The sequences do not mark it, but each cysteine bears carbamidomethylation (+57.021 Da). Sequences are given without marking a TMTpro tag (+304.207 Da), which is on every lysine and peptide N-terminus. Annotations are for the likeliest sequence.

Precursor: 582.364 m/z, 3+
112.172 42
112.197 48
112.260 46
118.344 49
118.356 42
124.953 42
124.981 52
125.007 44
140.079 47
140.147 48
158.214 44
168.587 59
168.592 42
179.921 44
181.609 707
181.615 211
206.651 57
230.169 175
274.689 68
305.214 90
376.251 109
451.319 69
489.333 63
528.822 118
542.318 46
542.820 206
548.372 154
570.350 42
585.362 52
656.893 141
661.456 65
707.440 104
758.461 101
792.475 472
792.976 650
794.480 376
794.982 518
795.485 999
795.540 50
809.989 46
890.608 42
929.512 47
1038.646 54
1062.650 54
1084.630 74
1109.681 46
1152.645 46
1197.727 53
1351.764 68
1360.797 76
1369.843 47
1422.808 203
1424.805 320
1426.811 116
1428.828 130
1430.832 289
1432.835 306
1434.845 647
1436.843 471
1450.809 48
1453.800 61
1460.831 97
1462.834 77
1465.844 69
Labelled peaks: 451.32 (y1 +K) | 548.37 (y2 +P) | 274.69 (y2++) | 661.46 (y3 +I) | 1038.65 (y6 +LLE(na)) | 1109.68 (y7 +A) | 1369.84 (y9 +LF) | 376.25 (b1 +A) | 489.33 (b2 +L) | 707.44 (b4 +FA) | 1084.63 (b7 +LLE(na)) | 305.21 (whole tag)
Assignment: ALFALLEIPK, carrying a sodium ion in place of a proton (+21.982 Da) at an undetermined site
Match confidence: weak, 40%
Next best: none found
Precursor neutral mass: 1744.070 Da

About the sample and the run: The analysed material came from Homo sapiens. Sample details: material: Merkel cell carcinoma cells. The sample was digested using trypsin. The instrument was Orbitrap Eclipse, and the fragmentation method was HCD.